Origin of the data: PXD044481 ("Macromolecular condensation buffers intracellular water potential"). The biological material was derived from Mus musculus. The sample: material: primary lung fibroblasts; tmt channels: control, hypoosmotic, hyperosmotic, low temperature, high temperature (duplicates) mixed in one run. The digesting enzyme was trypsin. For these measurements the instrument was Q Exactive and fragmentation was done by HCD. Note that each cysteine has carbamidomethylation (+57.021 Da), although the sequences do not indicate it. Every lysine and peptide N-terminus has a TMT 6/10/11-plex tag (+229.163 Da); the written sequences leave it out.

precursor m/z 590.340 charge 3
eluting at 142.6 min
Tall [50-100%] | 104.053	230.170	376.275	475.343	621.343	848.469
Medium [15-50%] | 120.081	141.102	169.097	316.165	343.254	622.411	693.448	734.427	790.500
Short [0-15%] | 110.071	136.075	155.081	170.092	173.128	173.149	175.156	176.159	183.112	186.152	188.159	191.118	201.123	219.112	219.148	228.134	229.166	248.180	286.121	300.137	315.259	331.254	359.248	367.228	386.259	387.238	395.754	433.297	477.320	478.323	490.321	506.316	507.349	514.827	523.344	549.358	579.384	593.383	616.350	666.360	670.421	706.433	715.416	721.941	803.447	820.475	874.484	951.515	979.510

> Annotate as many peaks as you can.
621.343 b3
376.275 y1
848.469 b5
230.170 tag ion
104.053 immonium M
475.343 y2
169.097 internal PA
622.411 y3
120.081 immonium F
141.102 internal PA-CO
734.427 b4
790.500 y5
693.448 y4
343.254 b1
316.165 internal PAF
820.475 a5
315.259 a1
506.316 b2
979.510 b6
136.075 immonium Y
228.134 internal LN
395.754 y5++
951.515 a6
706.433 a4
300.137 internal MPA
478.323 a2
191.118 internal AF-CO
359.248 y1-NH3
387.238 y5-NH3++
219.112 internal AF

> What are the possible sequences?
1) LYDLNMPAFVK 0.99